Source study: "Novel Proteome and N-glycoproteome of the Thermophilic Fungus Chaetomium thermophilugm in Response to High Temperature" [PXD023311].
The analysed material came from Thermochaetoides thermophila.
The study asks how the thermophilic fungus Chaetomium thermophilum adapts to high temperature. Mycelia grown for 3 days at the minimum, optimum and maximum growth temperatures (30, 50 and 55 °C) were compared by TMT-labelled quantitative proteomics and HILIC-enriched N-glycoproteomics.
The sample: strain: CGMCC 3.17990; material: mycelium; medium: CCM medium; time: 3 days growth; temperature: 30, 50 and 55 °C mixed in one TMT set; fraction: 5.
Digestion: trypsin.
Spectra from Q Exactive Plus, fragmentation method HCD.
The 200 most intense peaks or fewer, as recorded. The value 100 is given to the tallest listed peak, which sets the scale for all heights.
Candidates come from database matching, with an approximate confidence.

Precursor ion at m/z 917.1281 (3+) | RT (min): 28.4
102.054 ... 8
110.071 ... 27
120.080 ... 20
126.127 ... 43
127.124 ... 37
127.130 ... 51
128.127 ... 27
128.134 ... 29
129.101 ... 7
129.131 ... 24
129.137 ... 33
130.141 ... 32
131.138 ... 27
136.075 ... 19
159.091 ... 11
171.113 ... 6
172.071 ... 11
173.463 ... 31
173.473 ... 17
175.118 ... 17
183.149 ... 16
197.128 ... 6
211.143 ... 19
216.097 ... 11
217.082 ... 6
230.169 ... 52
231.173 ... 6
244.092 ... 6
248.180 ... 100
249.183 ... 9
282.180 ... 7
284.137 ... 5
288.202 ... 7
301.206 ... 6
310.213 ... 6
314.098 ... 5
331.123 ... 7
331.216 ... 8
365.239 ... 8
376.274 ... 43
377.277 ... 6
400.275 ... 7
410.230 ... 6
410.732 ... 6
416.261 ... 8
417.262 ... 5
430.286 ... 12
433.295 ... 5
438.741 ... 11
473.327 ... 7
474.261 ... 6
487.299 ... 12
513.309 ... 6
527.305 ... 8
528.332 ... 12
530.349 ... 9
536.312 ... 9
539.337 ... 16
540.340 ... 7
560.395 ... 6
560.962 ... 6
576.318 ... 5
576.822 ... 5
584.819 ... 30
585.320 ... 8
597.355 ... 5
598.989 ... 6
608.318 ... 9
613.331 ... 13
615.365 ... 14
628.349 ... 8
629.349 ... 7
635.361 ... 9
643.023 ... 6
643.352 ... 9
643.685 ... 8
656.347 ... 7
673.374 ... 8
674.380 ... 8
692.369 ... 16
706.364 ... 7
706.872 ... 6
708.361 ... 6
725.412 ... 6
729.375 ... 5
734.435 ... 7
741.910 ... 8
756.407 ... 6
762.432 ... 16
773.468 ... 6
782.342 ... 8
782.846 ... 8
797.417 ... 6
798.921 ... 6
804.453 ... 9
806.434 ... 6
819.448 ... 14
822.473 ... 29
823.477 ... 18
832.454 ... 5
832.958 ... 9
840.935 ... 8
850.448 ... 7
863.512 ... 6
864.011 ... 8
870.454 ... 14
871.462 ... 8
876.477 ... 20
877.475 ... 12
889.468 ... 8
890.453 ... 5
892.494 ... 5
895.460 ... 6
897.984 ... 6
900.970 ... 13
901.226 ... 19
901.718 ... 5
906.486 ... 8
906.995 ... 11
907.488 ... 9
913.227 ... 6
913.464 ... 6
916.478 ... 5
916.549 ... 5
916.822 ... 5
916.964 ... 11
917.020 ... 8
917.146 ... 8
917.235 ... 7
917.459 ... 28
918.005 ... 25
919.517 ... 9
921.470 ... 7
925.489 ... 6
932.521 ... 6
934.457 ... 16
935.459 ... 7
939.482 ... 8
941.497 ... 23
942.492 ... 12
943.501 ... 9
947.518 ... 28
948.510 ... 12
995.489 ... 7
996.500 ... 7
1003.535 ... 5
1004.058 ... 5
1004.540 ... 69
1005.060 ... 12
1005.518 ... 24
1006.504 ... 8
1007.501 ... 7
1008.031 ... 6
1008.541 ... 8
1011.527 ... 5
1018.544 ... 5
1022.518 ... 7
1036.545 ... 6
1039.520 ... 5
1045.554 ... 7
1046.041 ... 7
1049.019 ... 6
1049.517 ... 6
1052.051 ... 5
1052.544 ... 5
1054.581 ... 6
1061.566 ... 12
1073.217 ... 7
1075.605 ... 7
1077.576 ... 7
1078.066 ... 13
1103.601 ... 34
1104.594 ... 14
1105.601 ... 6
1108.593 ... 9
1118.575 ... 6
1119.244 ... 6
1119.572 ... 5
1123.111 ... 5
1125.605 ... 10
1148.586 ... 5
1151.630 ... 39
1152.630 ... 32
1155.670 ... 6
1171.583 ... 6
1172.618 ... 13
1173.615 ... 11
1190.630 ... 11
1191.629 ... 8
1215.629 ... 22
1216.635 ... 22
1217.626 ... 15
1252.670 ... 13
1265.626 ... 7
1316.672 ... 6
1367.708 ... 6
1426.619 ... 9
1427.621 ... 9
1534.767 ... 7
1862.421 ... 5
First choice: [TMT6plex]-AVQSFGGAGVSQDTPLANM[Oxidation]WAQIR
Estimated probability: 0.90
Not ruled out: -
Intensity explained: 44%
Bonds covered: 20 of 23
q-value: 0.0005
Residues the ladder does not order: Q12-D13, L16-A17, N18-M19
Peak annotations: imm(F) (120.080); reporter ion (126.127); reporter ion (127.124); reporter ion (127.130); reporter ion (128.127); reporter ion (128.134); reporter ion (129.131); reporter ion (129.137); reporter ion (130.141); reporter ion (131.138); imm(W) (159.091); y1+ (175.118); cleaved tag (230.169); cleaved tag M+1 (231.173); internal-PLA (282.180); y2+ (288.202); b1+ (301.206); internal-SQD (331.123); b2+ (400.275); y3+ (416.261); y4+ (487.299); b3+ (528.332); y10-CH4SO++ (576.318); y10-CH4SO++ M+1 (576.822); b4-H2O+ (597.355); y10++ (608.318); b4+ (615.365); y5-NH3+ (656.347); y5+ (673.374); a5+ (734.435); b5+ (762.432); b6+ (819.448); y7-CH4SO+ (870.454); y7-CH4SO+ M+1 (871.462); b7+ (876.477); b7+ M+1 (877.475); a8+ (919.517); y7+ (934.457); y7+ M+1 (935.459); y8-CH4SO+ (941.497); y8-CH4SO+ M+1 (942.492); y8-CH4SO+ M+2 (943.501); b8+ (947.518); b9+ (1004.540); y9-CH4SO+ (1054.581); a10+ (1075.605); b10+ (1103.601); b10+ M+1 (1104.594); b10+ M+2 (1105.601); y9+ (1118.575); y9+ M+1 (1119.572); y10-CH4SO+ (1151.630); y10-CH4SO+ M+1 (1152.630); b11-H2O+ (1172.618); b11-H2O+ M+1 (1173.615); b11+ (1190.630); b11+ M+1 (1191.629); y10+ (1215.629); y10+ M+1 (1216.635); y11-CH4SO+ (1252.670); y11+ (1316.672); y12-CH4SO+ (1367.708); b14+ (1534.767)